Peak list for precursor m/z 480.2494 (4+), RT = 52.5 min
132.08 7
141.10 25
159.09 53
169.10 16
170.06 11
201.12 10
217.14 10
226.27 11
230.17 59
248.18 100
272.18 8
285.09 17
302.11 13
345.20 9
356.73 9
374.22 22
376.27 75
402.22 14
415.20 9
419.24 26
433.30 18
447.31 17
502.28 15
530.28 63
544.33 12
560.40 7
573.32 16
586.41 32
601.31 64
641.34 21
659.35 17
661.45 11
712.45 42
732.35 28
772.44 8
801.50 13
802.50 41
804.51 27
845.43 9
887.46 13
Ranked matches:
  [TMT6plex]-DGQAMLWDLN[Ammonia-loss]EGK[TMT6plex] - 75%
  other - 25%
Precursor neutral mass: 1916.968 Da
Interpreted peaks: 376.27 is y1+, 433.30 is y2+, 659.35 is y4+, 772.44 is y5+, 887.46 is y6+, 345.20 is b1+, 402.22 is b2+, 530.28 is b3+, 601.31 is b4+, 732.35 is b5+, 845.43 is b6+, 544.33 is y3-H2O+, 641.34 is y4-H2O+, 374.22 is a2+, 502.28 is a3+, 573.32 is a4+, 302.11 is int(WD), 415.20 is int(LWD), 159.09 is immonium W, 230.17 is tag ion

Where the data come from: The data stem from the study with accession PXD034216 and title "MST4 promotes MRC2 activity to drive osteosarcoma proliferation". organism=Homo sapiens. The sample: strain: SaOS-2; material: osteosarcoma cells; tmt mix: MST4 overexpression and empty vector control, three replicates each. Digestion enzyme: trypsin. For these measurements the instrument was Orbitrap Fusion and fragmentation was done by HCD.